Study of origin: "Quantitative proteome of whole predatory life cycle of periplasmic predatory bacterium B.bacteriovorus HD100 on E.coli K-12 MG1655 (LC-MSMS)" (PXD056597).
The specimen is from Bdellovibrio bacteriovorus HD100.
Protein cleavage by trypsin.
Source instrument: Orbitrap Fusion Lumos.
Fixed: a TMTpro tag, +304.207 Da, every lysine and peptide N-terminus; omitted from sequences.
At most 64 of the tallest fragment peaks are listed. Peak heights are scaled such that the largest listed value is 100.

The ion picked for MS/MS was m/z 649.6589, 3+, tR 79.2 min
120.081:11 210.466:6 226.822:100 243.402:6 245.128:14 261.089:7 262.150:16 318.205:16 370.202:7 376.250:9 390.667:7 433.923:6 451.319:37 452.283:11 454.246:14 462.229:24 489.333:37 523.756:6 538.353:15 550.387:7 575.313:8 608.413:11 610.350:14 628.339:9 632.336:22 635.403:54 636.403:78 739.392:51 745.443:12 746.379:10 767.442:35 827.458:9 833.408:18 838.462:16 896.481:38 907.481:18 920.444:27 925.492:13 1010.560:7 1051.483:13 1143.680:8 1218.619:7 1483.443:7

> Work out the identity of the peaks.
| m/z | ion |
|---|---|
| 120.081 | F immonium |
| 245.128 | y2-17 |
| 261.089 | int ME |
| 262.150 | y2 |
| 376.250 | b1 |
| 462.229 | y4 |
| 489.333 | b2 |
| 575.313 | y5 |
| 608.413 | a3 |
| 632.336 | y6 |
| 636.403 | b3 |
| 746.379 | y7 |
| 767.442 | b4 |
| 833.408 | y8 |
| 896.481 | b5 |
| 920.444 | y9 |
| 1051.483 | y10 |

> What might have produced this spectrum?
ALFMEMSSNGIAESR
Assignment confidence: confident

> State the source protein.
Guanosine monophosphate reductase (B9G79_10140, A0A1Z3N8V4), residues 326 to 340.

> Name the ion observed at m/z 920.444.
The ion at m/z 920.444 is y9, corresponding to the last 9 residues (SSNGIAESR), charge 1+.

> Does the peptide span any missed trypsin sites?
None.